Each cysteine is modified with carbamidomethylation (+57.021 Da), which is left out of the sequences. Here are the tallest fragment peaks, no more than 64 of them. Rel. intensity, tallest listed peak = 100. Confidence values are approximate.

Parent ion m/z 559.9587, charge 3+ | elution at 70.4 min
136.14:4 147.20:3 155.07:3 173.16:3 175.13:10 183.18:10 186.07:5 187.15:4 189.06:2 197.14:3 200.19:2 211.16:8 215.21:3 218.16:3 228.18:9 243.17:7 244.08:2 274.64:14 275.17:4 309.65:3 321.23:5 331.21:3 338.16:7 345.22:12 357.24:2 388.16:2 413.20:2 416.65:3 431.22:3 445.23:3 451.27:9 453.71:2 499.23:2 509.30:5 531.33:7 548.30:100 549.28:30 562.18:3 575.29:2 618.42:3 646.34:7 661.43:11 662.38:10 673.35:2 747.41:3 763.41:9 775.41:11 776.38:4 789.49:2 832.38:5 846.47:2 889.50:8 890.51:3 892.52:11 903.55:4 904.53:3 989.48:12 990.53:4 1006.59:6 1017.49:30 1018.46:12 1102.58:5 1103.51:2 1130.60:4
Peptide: STRPGFEGGQIPLYR - very high, 99%
PTMs: none; Chemical formula: C75H116N22O22; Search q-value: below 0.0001; Protein: Large ribosomal subunit protein uL15/eL18 domain-containing protein (AB1Y20_007127, A0AB34J2S0); Species: Prymnesium parvum; Neutral mass: 1676.854 Da
Interpreted peaks: 136.14 = immonium Y; 173.16 = b3^2+; 175.13 = y1; 189.06 = b2; 274.64 = y4^2+; 331.21 = y5^2+; 338.16 = y2; 345.22 = b3; 388.16 = b7^2+; 445.23 = b9^2+; 451.27 = y3; 499.23 = b5; 509.30 = b10^2+; 548.30 = y4; 549.28 = y4 isotope; 646.34 = b6; 661.43 = y5; 775.41 = b7; 776.38 = b7 isotope; 789.49 = y6; 832.38 = b8; 846.47 = y7; 889.50 = b9; 890.51 = b9 isotope; 903.55 = y8; 989.48 = a10; 1017.49 = b10; 1018.46 = b10 isotope; 1130.60 = b11

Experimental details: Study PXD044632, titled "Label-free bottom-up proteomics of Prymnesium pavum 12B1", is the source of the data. The sample material stems from Prymnesium parvum. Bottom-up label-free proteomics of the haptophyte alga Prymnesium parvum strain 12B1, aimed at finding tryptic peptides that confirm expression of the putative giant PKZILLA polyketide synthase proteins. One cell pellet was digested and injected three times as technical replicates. Sample conditions: strain: 12B1; material: lyophilized cell pellet; extract: tryptic peptides (urea/SDS lysate). The enzyme used for digestion was trypsin. Spectra from Orbitrap Fusion, fragmentation method HCD. MS2 resolution: low (0.5 m/z tolerance).